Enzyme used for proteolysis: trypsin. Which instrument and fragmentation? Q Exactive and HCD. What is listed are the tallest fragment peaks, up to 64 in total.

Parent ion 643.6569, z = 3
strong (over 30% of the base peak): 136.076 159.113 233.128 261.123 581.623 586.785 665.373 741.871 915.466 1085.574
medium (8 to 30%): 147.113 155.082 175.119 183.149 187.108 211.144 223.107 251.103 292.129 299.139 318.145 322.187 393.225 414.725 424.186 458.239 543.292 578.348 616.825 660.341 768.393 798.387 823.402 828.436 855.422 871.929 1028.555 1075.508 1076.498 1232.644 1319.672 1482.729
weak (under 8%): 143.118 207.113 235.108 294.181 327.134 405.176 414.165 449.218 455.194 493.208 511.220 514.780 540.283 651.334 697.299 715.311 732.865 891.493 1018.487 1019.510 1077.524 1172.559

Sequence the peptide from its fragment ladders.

Taking the precursor at m/z 643.6569 with its charge of 3+, we get a neutral mass of 1927.949 Da.

y series | from C-terminus | start H2O + H+ (19.018):
y1 175.119: +156.101 = R
y2 322.187: +147.068 = F
y3 393.225: +71.038 = A
y4 578.348: +185.123 = K(+57.02)
y5 665.373: +87.025 = S
y6 828.436: +163.063 = Y
y7 915.466: +87.030 = S
y8 1028.555: +113.089 = L/I
y9 1085.574: +57.019 = G
y10 1232.644: +147.070 = F
y11 1319.672: +87.028 = S
y12 1482.729: +163.057 = Y
Subtracting the last y ion from MH+: 446.23 = a gap, left open

These singly charged ions give only part of the sequence: [gap 446.23]YSFGLSYSK(+57.02)AFR. L stands for leucine or isoleucine, which have the same mass.

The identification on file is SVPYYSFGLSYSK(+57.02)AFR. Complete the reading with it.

Gap 446.23 -> SVPY (446.217)
Peptide mass: 1927.947 Da (calculated).

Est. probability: 0.90
Labelled peaks: 136.08 = imm(Y); 159.11 = a2; 175.12 = y1; 187.11 = b2; 207.11 = SF-28 internal; 223.11 = YS-28 internal; 233.13 = PY-28 internal; 235.11 = SF internal; 251.10 = YS internal; 261.12 = PY internal; 292.13 = SFG internal; 299.14 = YY-28 internal; 322.19 = y2; 327.13 = YY internal; 393.23 = y3; 414.17 = YYS internal; 414.73 = y6^2; 424.19 = PYY internal; 455.19 = YSFG internal; 458.24 = y7^2; 511.22 = PYYS internal; 514.78 = y8^2; 543.29 = y9^2; 578.35 = y4; 581.62 = y14^3; 616.83 = y10^2; 651.33 = y11-18^2; 660.34 = y11^2; 665.37 = y5; 715.31 = PYYSFG internal; 732.87 = y12-18^2; 741.87 = y12^2; 823.40 = y13^2; 828.44 = y6; 871.93 = y14^2; 915.47 = y7; 1028.56 = y8; 1085.57 = y9; 1232.64 = y10; 1319.67 = y11; 1482.73 = y12